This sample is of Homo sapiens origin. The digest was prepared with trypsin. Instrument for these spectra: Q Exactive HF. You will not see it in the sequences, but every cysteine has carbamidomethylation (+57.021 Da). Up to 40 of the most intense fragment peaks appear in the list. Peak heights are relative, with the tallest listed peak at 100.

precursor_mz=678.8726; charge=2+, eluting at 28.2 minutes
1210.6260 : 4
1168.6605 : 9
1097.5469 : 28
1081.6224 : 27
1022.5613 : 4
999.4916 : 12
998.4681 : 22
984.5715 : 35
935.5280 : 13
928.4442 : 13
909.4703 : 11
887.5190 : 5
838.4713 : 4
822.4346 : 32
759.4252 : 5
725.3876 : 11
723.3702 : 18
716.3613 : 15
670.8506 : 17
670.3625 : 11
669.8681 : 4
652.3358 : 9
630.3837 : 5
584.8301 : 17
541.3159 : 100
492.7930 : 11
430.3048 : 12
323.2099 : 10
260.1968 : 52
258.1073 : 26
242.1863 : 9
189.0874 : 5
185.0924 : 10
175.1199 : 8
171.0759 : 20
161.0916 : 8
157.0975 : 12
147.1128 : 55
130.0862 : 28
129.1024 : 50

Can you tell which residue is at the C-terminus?
K (lysine).

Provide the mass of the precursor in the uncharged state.
1355.731 Da = 2 × (m/z − 1.00728).

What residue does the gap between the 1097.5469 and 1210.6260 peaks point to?
Gap 113.0791: leucine or isoleucine (L/I), residue mass 113.0841.

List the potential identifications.
#1 STSPPKQ[+0.9840]AEAVLK (prob. 99%)

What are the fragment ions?
541.3159 y_10++, 147.1128 y_1+, 260.1968 y_2+, 129.1024 y_1-H2O+, 984.5715 y_9+, 1097.5469 b_11+, 130.0862 y_1-NH3+, 1081.6224 y_10+, 258.1073 b_3-H2O+, 998.4681 b_10+, 171.0759 b_2-H2O+, 584.8301 y_11++, 430.3048 y_4+, 157.0975 int SP-CO, 670.3625 p-NH3++, 492.7930 y_9++, 185.0924 int SP, 323.2099 int PPK, 242.1863 y_2-H2O+, 1168.6605 y_11+, 161.0916 a_2+, 630.3837 y_6+, 189.0874 b_2+, 887.5190 y_8+, 759.4252 y_7+, 1210.6260 b_12+, 669.8681 p-H2O++